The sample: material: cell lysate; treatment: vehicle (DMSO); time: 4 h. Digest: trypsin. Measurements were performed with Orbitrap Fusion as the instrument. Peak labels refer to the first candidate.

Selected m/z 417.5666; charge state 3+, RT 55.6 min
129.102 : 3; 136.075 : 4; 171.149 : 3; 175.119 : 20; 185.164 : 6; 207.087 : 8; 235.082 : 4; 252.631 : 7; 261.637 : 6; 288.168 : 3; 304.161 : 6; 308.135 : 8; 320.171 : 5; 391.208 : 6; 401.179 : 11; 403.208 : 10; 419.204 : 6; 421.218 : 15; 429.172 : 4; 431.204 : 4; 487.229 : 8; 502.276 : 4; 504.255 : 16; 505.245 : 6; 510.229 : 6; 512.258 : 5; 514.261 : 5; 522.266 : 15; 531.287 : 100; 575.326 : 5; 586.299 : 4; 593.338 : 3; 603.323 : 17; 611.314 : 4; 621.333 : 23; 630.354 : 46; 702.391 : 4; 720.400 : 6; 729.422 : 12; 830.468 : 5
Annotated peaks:
175.119 y1+
252.631 y4-H2O++
261.637 y4++
304.161 b3+
403.208 y3-H2O+
421.218 y3+
504.255 y4-H2O+
522.266 y4+
531.287 b6+
603.323 y5-H2O+
621.333 y5+
630.354 b7+
702.391 y6-H2O+
720.400 y6+
729.422 b8+
830.468 b9+
Peptide call: FVGGGLVVTM[+15.9949]VR (30%) or FVGGGLVTVM[+15.9949]VR (25%)
Precursor neutral mass: 1249.678 Da